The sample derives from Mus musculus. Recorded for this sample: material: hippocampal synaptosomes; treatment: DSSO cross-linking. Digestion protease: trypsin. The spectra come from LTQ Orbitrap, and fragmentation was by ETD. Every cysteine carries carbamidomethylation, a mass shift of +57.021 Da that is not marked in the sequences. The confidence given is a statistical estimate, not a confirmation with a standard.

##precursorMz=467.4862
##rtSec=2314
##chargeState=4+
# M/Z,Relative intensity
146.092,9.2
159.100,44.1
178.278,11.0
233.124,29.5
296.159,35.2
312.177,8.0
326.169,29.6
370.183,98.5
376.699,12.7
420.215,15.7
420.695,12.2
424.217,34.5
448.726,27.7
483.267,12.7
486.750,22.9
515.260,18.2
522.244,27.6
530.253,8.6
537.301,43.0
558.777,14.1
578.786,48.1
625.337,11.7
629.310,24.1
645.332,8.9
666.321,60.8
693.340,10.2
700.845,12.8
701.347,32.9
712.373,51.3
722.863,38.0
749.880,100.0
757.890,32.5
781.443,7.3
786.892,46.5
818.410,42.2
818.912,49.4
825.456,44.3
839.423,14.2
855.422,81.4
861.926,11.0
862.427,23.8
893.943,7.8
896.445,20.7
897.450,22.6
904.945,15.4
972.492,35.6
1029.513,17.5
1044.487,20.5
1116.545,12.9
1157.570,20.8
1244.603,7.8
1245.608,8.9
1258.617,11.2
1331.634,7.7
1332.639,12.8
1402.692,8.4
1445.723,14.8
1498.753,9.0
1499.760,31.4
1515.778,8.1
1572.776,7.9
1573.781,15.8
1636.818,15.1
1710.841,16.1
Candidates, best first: {"AGSHIQTLM(+15.99)GSQSLQHR": 0.99}
Formula: C76H127N27O26S
Precursor mass error: -0.5 ppm
Bonds covered: 15 of 16
Species: Mus musculus
Neutral mass: 1865.916 Da
Residues the ladder does not order: A1-G2
Explained peaks: 146.092 -> c2, 159.100 -> z1, 233.124 -> c3, 296.159 -> z2, 312.177 -> y2, 370.183 -> c4, 376.699 -> z6(2+), 420.215 -> z7(2+), 424.217 -> z3, 448.726 -> z8(2+), 483.267 -> c5, 486.750 -> c9(2+), 515.260 -> c10(2+), 522.244 -> z9(2+), 537.301 -> z4, 558.777 -> c11(2+), 578.786 -> z10(2+), 625.337 -> z5+H, 629.310 -> z11(2+), 666.321 -> c13(2+), 693.340 -> z12(2+), 712.373 -> c7, 722.863 -> c14(2+), 749.880 -> z13(2+), 786.892 -> c15(2+), 818.410 -> z14(2+), 818.912 -> z14(2+) M+1, 825.456 -> c8, 839.423 -> z7, 855.422 -> c16(2+), 861.926 -> z15(2+), 896.445 -> z8, 897.450 -> z8+H, 972.492 -> c9, 1029.513 -> c10, 1044.487 -> z9+H, 1116.545 -> c11, 1157.570 -> z10+H, 1244.603 -> c12, 1245.608 -> c12 M+1, 1258.617 -> z11+H, 1331.634 -> c13, 1498.753 -> z13, 1499.760 -> z13+H, 1572.776 -> c15, 1636.818 -> z14+H